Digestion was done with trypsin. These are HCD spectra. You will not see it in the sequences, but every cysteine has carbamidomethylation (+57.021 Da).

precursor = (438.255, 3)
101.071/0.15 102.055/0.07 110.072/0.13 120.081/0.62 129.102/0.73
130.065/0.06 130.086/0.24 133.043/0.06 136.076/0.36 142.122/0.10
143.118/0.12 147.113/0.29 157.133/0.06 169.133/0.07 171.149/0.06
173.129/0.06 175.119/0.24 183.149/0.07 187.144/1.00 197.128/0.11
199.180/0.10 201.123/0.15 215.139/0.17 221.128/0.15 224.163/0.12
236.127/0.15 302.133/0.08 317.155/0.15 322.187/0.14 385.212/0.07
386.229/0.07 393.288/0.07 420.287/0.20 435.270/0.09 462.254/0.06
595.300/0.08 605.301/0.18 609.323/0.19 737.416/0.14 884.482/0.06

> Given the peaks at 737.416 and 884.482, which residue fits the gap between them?
The peaks are 147.066 apart, matching phenylalanine (F) with residue mass 147.068.

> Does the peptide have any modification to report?
No, none.

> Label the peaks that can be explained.
120.081 = imm(F), 129.102 = y1-H2O, 130.086 = y1-NH3, 147.113 = y1, 173.129 = TV-CO internal, 187.144 = a2, 197.128 = b2-H2O, 201.123 = TV internal, 215.139 = b2, 462.254 = y4, 609.323 = y5, 737.416 = y6, 884.482 = y7

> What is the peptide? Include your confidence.
TLLTFKFDTVK
Confidence: high

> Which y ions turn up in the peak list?
y1, y4, y5, y6 and y7.

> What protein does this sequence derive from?
E3 ubiquitin-protein ligase COP1 (COP1, Q8NHY2), residues 674 to 684.

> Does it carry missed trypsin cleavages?
The count is 1, after K6.